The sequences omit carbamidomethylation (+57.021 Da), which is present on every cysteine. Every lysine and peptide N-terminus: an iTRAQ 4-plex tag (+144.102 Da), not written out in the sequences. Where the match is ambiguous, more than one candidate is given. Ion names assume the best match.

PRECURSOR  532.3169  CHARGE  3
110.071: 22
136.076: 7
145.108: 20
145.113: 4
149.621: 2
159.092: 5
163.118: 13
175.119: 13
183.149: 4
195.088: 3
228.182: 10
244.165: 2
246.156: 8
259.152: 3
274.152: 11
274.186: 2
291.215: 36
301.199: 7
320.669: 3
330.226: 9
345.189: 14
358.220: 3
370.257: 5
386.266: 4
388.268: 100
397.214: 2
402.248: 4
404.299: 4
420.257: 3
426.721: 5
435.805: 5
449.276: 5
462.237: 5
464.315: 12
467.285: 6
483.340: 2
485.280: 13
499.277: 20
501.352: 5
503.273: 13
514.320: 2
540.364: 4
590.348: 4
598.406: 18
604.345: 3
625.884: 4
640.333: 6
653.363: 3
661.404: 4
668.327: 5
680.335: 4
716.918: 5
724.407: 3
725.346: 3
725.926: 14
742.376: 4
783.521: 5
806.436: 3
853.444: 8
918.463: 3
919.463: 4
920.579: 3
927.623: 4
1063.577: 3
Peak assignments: 291.215 is y1 +K; 388.268 is y2 +P; 501.352 is y3 +L; 598.406 is y4 +P; 435.805 is y5++ +K; 927.623 is y6 +G; 464.315 is y6++; 625.884 is y8++ +WH; 661.404 is y9++ +A; 274.152 is b1 +E; 345.189 is b2 +A; 668.327 is b4 +WH; 725.346 is b5 +G; 499.277 is b6++ +K; 604.345 is b8++ +PL; 274.186 is y1-NH3; 370.257 is y2-H2O; 483.340 is y3-H2O; 246.156 is a1; 503.273 is a3; 640.333 is a4; 195.088 is internal HG; 330.226 is internal GK; 467.285 is internal HGK; 540.364 is internal GKPL; 653.363 is internal WHGK; 110.071 is immonium H; 159.092 is immonium W; 145.108 is cleaved tag
Leading candidate: EAWHGKPLPK
Chance of being right: 0.99
Mods: only the fixed ones
Molecular formula: C67[13C]9H119N18[15N]3O16
Precursor mass error: -4.3 ppm
Intensity explained: 66%
Bond coverage: 8 of 9
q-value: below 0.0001
Measured neutral mass: 1593.929 Da
Residues the ladder does not order: W3-H4

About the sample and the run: The analysed material came from Mus musculus. The sample: material: sperm; itraq mix: Cmtm4 knockout and wild type. Digestion enzyme: trypsin. What were the spectra measured on? Q Exactive.